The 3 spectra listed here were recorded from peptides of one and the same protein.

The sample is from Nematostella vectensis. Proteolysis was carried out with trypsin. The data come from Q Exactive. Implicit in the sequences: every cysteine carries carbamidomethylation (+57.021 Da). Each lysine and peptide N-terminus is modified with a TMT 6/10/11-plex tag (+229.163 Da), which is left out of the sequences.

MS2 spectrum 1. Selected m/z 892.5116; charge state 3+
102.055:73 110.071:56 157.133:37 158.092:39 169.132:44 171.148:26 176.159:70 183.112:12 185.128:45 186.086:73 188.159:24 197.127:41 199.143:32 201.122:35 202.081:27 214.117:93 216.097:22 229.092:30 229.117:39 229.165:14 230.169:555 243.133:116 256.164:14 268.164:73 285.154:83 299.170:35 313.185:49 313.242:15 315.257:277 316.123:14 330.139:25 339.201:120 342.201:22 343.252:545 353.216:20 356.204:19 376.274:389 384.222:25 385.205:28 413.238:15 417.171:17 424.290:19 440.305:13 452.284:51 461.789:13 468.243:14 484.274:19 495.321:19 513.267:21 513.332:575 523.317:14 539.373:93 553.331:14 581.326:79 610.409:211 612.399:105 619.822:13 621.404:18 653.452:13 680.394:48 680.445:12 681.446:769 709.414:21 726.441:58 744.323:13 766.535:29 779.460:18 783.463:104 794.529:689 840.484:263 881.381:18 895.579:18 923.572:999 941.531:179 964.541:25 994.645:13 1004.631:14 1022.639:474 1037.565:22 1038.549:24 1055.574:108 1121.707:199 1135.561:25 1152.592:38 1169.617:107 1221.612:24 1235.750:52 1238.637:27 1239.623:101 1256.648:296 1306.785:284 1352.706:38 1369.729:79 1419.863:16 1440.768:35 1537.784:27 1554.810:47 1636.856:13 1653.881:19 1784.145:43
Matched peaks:
376.274: y1+ +K
513.332: y2+ +H
612.399: y3+ +V
726.441: y4+ +N
783.463: y5+ +G
840.484: y6+ +G
941.531: y7+ +T
1055.574: y8+ +N
1169.617: y9+ +N
1256.648: y10+ +S
1369.729: y11+ +I
1440.768: y12+ +A
1554.810: y13+ +N
1653.881: y14+ +V
343.252: b1+ +I
440.305: b2+ +P
539.373: b3+ +V
610.409: b4+ +A
681.446: b5+ +A
794.529: b6+ +I
923.572: b7+ +E
1022.639: b8+ +V
1121.707: b9+ +V
1235.750: b10+ +N
1306.785: b11+ +A
1419.863: b12+ +I
495.321: y2-H2O+
709.414: y4-NH3+
1037.565: y8-H2O+
1038.549: y8-NH3+
1152.592: y9-NH3+
1238.637: y10-H2O+
1239.623: y10-NH3+
619.822: y10-H2O++
1352.706: y11-NH3+
1537.784: y13-NH3+
1636.856: y14-NH3+
1004.631: b8-H2O+
315.257: a1+
653.452: a5+
766.535: a6+
895.579: a7+
994.645: a8+
157.133: int. AI-CO
158.092: int. NA-CO
169.132: int. PV-CO
171.148: int. VV-CO
183.112: int. IS-H2O
185.128: int. AI
186.086: int. NA
197.127: int. PV
199.143: int. VV
201.122: int. IS
202.081: int. SN
214.117: int. VN
216.097: int. NT
229.092: int. NN
229.117: int. EV
243.133: int. IE
256.164: int. AAI
268.164: int. PVA
285.154: int. VNA
299.170: int. NAI
313.185: int. VVN
316.123: int. SNN
330.139: int. NNT
339.201: int. PVAA
342.201: int. IEV
384.222: int. VVNA
385.205: int. AAIE
413.238: int. AIEV
417.171: int. SNNT
452.284: int. PVAAI
581.326: int. PVAAIE
102.055: imm. E
110.071: imm. H
230.169: intact tag
Ranked matches:
* IPVAAIEVVNAISNNTGGNVHK (near certain)

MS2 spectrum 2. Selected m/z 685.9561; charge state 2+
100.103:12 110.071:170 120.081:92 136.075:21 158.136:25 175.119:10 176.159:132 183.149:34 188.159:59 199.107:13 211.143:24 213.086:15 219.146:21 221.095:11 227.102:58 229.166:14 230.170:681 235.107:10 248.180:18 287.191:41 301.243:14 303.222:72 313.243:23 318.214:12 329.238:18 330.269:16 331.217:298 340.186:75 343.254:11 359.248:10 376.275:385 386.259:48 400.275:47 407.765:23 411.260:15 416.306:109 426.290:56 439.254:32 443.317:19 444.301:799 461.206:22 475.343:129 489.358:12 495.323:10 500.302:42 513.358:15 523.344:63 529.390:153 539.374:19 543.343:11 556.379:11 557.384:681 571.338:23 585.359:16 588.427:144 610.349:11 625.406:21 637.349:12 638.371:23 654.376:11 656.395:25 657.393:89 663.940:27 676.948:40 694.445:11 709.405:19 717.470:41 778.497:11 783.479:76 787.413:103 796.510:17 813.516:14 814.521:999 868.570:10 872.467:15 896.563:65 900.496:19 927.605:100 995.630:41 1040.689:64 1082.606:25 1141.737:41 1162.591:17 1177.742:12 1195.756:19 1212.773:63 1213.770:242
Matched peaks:
376.275: y1+ +K
475.343: y2+ +V
588.427: y3+ +L
717.470: y4+ +E
814.521: y5+ +P
407.765: y5++
927.605: y6+ +I
1040.689: y7+ +L
331.217: b1+ +T
444.301: b2+ +L
557.384: b3+ +I
783.479: b5+ +PE
896.563: b6+ +L
995.630: b7+ +V
359.248: y1-NH3+
796.510: y5-H2O+
426.290: b2-H2O+
539.374: b3-H2O+
303.222: a1+
416.306: a2+
529.390: a3+
868.570: a6+
676.948: precursor-H2O++
183.149: int. IP-CO
199.107: int. PE-CO
211.143: int. IP
227.102: int. PE
340.186: int. IPE
439.254: int. PELV
230.170: intact tag
Ranked matches:
* TLIPELVK (near certain)

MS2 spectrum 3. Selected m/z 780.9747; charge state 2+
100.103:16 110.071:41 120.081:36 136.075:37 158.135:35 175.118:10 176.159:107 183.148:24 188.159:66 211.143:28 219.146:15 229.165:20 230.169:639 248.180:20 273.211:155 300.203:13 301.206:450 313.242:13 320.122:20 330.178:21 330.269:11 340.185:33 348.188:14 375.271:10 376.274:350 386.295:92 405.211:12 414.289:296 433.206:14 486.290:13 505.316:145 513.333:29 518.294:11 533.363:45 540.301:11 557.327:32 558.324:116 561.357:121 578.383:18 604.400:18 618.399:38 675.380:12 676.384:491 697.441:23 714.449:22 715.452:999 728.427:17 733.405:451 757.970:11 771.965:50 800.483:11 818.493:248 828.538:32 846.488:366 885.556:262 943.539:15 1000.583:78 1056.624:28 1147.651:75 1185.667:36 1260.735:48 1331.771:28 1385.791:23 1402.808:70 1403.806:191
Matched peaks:
376.274: y1+ +K
505.316: y2+ +E
618.399: y3+ +L
715.452: y4+ +P
828.538: y5+ +I
885.556: y6+ +G
1000.583: y7+ +D
1147.651: y8+ +F
1260.735: y9+ +L
301.206: b1+ +A
414.289: b2+ +L
561.357: b3+ +F
676.384: b4+ +D
733.405: b5+ +G
846.488: b6+ +I
943.539: b7+ +P
1056.624: b8+ +L
1185.667: b9+ +E
697.441: y4-H2O+
273.211: a1+
386.295: a2+
533.363: a3+
818.493: a6+
771.965: precursor-H2O++
183.148: int. IP-CO
211.143: int. IP
320.122: int. FDG
340.185: int. PLE
433.206: int. LFDG
120.081: imm. F
230.169: intact tag
Ranked matches:
* ALFDGIPLEK (near certain)

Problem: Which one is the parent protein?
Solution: methylmalonyl-CoA mutase (NEMVEDRAFT_v1g238314, A7RHJ6).

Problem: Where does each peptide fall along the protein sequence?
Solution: ALFDGIPLEK (167-176), TLIPELVK (727-734), IPVAAIEVVNAISNNTGGNVHK (775-796).

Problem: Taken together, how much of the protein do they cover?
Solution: Of 800 residues, they cover 40 (5%).